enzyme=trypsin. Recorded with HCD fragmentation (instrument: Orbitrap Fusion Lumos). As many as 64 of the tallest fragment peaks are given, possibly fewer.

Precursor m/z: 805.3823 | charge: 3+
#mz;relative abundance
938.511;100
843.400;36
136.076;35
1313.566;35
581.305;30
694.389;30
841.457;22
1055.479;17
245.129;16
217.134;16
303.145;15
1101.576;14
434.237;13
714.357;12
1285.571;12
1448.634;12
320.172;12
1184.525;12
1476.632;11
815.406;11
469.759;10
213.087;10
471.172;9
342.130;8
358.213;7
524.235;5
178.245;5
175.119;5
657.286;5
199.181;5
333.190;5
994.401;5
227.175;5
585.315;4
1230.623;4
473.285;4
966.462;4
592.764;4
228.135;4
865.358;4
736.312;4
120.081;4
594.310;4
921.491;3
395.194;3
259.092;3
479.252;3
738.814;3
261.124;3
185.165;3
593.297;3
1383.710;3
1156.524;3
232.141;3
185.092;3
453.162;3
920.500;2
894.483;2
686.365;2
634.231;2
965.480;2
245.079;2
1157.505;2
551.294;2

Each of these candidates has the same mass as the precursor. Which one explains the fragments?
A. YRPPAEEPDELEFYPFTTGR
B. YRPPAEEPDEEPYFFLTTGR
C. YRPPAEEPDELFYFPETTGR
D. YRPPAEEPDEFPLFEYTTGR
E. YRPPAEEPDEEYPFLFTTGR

YRPPAEEPDEEYPFLFTTGR (E). Per candidate, the matched b and y ions number 13 for A, 18 for B, 12 for C, 12 for D and 23 for E.

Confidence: 99%
Peak identities: y1+ +R = 175.119, y2+ +G = 232.141, y3+ +T = 333.190, y4+ +T = 434.237, y5+ +F = 581.305, y6+ +L = 694.389, y7+ +F = 841.457, y8+ +P = 938.511, y8++ = 469.759, y9+ +Y = 1101.576, y9++ = 551.294, y10+ +E = 1230.623, b2+ +YR = 320.172, b5+ +PPA = 585.315, b6+ +E = 714.357, b7+ +E = 843.400, b9+ +PD = 1055.479, b10+ +E = 1184.525, b10++ = 592.764, b11+ +E = 1313.566, b11++ = 657.286, b12+ +Y = 1476.632, b12++ = 738.814, y8-H2O+ = 920.500, y8-NH3+ = 921.491, b2-NH3+ = 303.145, a6+ = 686.365, a7+ = 815.406, a10+ = 1156.524, a11+ = 1285.571, a12+ = 1448.634, PD-CO internal = 185.092, PD internal = 213.087, PF-CO internal = 217.134, DE internal = 245.079, PF internal = 245.129, EE internal = 259.092, YP internal = 261.124, EPD internal = 342.130, PFL internal = 358.213, PPAE internal = 395.194, EEPD internal = 471.172, PPAEE internal = 524.235, imm(F) = 120.081, imm(Y) = 136.076